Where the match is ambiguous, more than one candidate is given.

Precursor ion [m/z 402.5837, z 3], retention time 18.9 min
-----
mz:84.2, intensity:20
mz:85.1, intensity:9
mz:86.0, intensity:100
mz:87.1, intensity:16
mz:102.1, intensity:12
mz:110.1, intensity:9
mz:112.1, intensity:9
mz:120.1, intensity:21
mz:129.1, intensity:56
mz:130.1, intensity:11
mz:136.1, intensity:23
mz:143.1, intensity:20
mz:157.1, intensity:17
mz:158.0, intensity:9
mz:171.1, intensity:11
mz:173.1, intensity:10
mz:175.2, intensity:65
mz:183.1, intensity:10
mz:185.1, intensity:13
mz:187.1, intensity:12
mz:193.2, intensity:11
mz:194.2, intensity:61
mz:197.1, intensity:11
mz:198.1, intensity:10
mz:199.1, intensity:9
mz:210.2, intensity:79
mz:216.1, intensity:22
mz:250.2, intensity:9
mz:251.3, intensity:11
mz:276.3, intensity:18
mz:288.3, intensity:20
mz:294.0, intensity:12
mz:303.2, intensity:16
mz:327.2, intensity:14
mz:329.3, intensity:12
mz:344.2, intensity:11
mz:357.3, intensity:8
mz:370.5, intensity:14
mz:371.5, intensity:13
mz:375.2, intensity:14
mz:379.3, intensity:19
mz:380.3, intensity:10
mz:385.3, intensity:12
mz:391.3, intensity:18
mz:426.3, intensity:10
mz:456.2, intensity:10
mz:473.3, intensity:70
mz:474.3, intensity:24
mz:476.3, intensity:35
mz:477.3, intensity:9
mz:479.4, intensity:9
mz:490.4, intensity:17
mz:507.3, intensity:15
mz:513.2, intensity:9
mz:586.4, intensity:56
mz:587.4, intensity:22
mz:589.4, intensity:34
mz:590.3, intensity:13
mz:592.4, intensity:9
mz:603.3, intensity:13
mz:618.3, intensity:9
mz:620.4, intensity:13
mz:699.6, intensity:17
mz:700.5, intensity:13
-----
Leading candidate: KTNYLLAVKR (almost certain)
PTMs: none | Molecular formula: C55H96N16O14 | Calculated mass: 1204.7292 Da | Mass error: +0.1 ppm | Intensity explained: 38% | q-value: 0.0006 | Protein match: B-box zinc finger domain-containing protein (TGME49_242320, A0A125YZK2) | Residues: 400-409 | Protein's organism: Toxoplasma gondii
Peak assignments: imm(L/I) (86.0), imm(Y) (136.1), y1-H2O (157.1), y1 (175.2), y5²⁺ (294.0), y2 (303.2), b3-NH3 (327.2), b3 (344.2), y3-NH3 (385.3), y4 (473.3), y4 iso1 (474.3), b4 (507.3), y5 (586.4), y5 iso1 (587.4), b5 (620.4), y6 (699.6)

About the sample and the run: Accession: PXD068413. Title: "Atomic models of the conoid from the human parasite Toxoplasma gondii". Sample origin: Toxoplasma gondii. The peptides come from proteins digested with trypsin. Data acquired on Orbitrap Eclipse. The fragment scans are low resolution (about ±0.5 m/z).